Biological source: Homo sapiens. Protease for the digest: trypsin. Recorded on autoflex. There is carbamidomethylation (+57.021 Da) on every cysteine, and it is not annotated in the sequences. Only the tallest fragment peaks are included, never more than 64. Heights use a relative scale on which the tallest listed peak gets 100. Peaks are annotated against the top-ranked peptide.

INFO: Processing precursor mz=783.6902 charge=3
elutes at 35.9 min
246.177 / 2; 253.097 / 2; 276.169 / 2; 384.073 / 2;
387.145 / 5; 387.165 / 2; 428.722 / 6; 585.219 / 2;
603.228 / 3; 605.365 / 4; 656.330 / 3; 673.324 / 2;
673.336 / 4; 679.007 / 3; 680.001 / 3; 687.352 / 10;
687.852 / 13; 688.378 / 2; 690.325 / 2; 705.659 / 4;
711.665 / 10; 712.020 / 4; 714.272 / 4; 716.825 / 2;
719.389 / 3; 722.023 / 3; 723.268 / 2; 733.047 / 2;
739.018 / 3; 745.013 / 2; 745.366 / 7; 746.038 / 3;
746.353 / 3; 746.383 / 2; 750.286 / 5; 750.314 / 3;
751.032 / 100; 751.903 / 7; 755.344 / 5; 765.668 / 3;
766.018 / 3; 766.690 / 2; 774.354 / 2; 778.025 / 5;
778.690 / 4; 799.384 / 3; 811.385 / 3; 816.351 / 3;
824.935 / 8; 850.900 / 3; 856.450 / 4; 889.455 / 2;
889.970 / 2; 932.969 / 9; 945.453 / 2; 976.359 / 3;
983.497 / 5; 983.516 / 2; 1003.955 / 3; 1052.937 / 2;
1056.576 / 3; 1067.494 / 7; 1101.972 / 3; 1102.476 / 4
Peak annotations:
- 246.177: y2
- 276.169: internal FK
- 384.073: b3
- 387.145: b4-H3PO4
- 428.722: y8++
- 603.228: b6-H3PO4
- 687.352: y13++
- 687.852: y13++ iso1
- 719.389: y7
- 750.286: b7-H3PO4
- 751.032: prec-H3PO4+++
- 778.025: prec-NH3+++
- 824.935: y15++
- 856.450: y8
- 889.455: y16++
- 932.969: y17++
- 976.359: b8
- 983.497: y18++
- 1056.576: y10
- 1101.972: b20++
- 1102.476: b20++ iso1
Putative peptide: S[Phospho]ESTSEFKPGYSLHDTSVAVK 65%; alternatively SES[Phospho]TSEFKPGYSLHDTSVAVK 30%
Protein's organism: Homo sapiens